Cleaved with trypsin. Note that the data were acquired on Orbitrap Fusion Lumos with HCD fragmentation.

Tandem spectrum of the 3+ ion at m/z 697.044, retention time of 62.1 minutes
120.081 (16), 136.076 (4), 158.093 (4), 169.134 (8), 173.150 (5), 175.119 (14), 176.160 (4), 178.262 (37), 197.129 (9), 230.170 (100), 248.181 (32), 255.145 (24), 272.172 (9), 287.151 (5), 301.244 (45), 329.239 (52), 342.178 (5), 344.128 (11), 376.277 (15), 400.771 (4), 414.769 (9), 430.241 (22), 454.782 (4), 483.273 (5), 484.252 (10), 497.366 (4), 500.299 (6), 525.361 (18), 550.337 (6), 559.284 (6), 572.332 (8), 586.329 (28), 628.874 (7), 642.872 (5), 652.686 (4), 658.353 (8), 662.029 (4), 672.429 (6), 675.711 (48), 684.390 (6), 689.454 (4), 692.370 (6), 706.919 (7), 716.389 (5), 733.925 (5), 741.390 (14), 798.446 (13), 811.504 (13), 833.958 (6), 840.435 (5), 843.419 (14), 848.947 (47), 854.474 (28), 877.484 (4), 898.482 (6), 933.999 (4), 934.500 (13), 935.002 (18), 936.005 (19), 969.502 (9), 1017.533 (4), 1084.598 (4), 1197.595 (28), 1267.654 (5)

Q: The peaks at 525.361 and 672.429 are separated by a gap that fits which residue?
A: The residue matching the gap of 147.068 is phenylalanine (F), residue mass 147.068.

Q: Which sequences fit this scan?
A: [TMT6plex]-VPVFRPMDLM[Oxidation]VEASPR
Reliability: 99%

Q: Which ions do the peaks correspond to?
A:
175.119: y1
272.172: y2
430.241: y4
559.284: y5
658.353: y6
329.239: b1
525.361: b3
672.429: b4
414.769: b5++
586.329: b8++
642.872: b9++
716.389: b10++
158.093: y1-NH3
255.145: y2-NH3
342.178: y3-NH3
741.390: y7-CH4SO
854.474: y8-CH4SO
969.502: y9-CH4SO
1197.595: y11-CH4SO
811.504: b5-NH3
454.782: b6-NH3++
301.244: a1
497.366: a3
675.711: precursor-CH4SO+++
344.128: int. PMD
500.299: int. PVFR
120.081: imm(F)
230.170: tag ion

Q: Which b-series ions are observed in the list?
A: b1, b3, b4, b5, b8, b9 and b10.